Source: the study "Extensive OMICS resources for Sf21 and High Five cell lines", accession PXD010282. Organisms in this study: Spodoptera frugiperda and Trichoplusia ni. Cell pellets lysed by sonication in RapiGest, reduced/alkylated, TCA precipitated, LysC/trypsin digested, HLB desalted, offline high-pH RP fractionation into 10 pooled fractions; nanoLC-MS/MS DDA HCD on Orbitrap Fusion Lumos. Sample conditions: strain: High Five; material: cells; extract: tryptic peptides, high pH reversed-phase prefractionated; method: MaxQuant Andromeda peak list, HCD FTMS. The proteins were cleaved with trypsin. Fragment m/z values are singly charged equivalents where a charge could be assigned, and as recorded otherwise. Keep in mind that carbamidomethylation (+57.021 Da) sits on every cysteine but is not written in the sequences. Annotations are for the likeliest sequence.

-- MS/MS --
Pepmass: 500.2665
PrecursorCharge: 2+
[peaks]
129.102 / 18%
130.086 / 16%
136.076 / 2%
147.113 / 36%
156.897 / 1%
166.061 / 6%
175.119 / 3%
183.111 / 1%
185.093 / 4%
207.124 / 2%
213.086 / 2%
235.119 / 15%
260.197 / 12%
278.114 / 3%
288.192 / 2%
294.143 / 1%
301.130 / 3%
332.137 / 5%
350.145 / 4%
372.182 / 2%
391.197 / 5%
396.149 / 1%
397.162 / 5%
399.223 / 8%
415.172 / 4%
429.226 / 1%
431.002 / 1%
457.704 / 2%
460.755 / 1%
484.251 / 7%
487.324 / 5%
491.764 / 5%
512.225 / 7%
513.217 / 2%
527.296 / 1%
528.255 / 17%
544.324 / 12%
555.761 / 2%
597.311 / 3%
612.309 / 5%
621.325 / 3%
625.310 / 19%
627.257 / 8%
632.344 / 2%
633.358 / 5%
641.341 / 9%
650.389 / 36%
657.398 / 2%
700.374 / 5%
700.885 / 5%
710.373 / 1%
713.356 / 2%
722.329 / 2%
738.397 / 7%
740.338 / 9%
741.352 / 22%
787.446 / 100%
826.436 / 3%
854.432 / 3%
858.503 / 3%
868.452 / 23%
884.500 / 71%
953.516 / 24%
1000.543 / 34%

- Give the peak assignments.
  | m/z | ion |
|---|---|
| 147.113 | y1+ |
| 260.197 | y2+ |
| 487.324 | y4+ |
| 650.389 | y5+ |
| 787.446 | y6+ |
| 884.500 | y7+ |
| 213.086 | b2+ |
| 350.145 | b3+ |
| 627.257 | b5+ |
| 740.338 | b6+ |
| 129.102 | y1-H2O+ |
| 130.086 | y1-NH3+ |
| 633.358 | y5-NH3+ |
| 332.137 | b3-H2O+ |
| 722.329 | b6-H2O+ |
| 185.093 | a2+ |
| 207.124 | internal-PH-CO |
| 235.119 | internal-PH |
| 278.114 | internal-YN |
| 301.130 | internal-HY |
| 391.197 | internal-YNL |
| 415.172 | internal-HYN |
| 512.225 | internal-PHYN |
| 528.255 | internal-HYNL |
| 625.310 | internal-PHYNL |
| 738.397 | internal-PHYNLL |
| 136.076 | imm(Y) |

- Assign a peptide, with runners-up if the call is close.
  DPHYNLLK
Certainty: confident, 99%

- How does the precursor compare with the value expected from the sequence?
  The computed m/z is 500.2665; the error is therefore -0.1 ppm.

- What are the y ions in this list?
  y1, y2, y4, y5, y6 and y7.